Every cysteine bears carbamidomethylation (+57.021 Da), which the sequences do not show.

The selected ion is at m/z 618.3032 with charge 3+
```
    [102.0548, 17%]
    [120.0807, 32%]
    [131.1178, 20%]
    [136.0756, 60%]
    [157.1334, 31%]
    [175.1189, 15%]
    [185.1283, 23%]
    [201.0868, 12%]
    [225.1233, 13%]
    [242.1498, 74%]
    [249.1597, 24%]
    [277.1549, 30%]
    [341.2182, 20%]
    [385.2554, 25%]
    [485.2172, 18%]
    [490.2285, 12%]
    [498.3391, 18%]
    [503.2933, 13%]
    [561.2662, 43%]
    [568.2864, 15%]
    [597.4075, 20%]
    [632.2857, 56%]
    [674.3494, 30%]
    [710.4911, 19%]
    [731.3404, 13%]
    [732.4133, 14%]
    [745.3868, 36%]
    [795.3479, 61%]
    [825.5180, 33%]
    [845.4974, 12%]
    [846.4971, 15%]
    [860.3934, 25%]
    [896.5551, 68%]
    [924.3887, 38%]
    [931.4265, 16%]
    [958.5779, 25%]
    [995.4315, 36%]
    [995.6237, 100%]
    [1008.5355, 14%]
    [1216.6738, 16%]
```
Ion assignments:
mz,ion
175.1189,y1
485.2172,y3
632.2857,y4
795.3479,y5
924.3887,y6
995.4315,y7
185.1283,b2
674.3494,b7
745.3868,b8
568.2864,y4-CH4SO
860.3934,y6-CH4SO
931.4265,y7-CH4SO
157.1334,a2
490.2285,internal-PYTGA
561.2662,internal-PYTGAA
102.0548,E immonium
120.0807,F immonium
136.0756,Y immonium
Top candidate: LAPYTGAALAEYFM(+15.99)YR
Conf.: 99%
Formula: C87H125N19O24S; Explained intensity: 48%; Precursor neutral mass: 1851.888 Da; Termini: one end was not made by the enzyme

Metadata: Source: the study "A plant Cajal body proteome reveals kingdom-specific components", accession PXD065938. Organism: Nicotiana benthamiana. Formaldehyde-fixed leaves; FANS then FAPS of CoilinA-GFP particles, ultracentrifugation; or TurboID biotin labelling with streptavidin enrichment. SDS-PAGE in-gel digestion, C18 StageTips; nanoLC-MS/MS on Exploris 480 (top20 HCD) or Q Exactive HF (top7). The peptides come from proteins digested with trypsin. The peak lists were processed by MaxQuant, which moves fragments of known charge to their 1+ m/z.